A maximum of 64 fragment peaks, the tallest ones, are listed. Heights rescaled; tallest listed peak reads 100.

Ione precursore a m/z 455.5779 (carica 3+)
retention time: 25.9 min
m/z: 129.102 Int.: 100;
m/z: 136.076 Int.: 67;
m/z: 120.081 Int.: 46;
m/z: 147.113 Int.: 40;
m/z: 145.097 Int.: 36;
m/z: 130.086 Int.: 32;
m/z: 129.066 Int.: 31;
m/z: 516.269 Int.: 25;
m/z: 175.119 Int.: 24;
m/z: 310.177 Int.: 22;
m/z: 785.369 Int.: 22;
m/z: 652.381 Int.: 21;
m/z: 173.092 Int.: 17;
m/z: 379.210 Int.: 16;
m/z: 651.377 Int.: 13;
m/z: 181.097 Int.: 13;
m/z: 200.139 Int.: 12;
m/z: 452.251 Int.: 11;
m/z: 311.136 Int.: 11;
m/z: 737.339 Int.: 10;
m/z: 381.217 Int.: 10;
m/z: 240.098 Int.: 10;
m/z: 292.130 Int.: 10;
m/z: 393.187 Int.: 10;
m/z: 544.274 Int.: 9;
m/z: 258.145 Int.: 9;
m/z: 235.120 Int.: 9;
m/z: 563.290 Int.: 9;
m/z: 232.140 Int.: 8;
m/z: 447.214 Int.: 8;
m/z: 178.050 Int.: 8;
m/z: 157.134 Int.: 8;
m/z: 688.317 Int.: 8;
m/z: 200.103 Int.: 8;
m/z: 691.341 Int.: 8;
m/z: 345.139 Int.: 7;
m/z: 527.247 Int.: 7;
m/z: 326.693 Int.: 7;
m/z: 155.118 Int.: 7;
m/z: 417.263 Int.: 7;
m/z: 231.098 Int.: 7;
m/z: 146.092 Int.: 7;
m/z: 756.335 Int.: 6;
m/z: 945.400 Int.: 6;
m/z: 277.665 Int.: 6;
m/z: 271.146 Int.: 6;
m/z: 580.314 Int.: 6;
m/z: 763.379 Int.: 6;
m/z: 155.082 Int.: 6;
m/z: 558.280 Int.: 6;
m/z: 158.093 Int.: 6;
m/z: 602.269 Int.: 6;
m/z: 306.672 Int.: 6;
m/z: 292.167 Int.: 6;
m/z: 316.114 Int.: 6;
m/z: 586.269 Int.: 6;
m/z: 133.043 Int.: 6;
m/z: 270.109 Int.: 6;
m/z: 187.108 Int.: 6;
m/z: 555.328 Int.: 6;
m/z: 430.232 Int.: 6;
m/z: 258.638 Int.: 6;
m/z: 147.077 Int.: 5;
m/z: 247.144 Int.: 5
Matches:
- AKTENLQQAAYK, probability 99%
Modified residues: none
Chemical formula: C59H97N17O20
Monoisotopic mass: 1363.7096 Da
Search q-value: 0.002
Organism: Treponema denticola
Observed mass: 1363.712 Da
Residues the ladder does not order: A1-K2, T3-E4, L6-Q7
Annotation: y1-H2O at 129.102 | y1-NH3 at 130.086 | immonium Y at 136.076 | y2-NH3++ at 147.077 | y1 at 147.113 | b2 at 200.139 | y2 at 310.177 | int. TEN at 345.139 | y3 at 381.217 | b4 at 430.232 | y4 at 452.251 | b5-NH3 at 527.247 | b5 at 544.274 | y5-NH3 at 563.290 | y5 at 580.314 | y6-NH3 at 691.341
Apparently also in the isolation window: KYQC[+57.0215]PGDHFGR (3+, m/z 455.54): y1 at 175.119 | y2 at 232.140 | b2 at 292.167 | y3 at 379.210 | y4 at 516.269 | y6 at 688.317 | y7 at 785.369 | y8 at 945.400

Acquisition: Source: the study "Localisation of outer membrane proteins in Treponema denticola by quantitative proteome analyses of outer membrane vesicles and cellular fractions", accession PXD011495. The sample derives from Treponema denticola ATCC 35405. Experimental condition: strain: ATCC 35405. Proteins were proteolysed with trypsin. How were the spectra acquired? On Q Exactive, using HCD.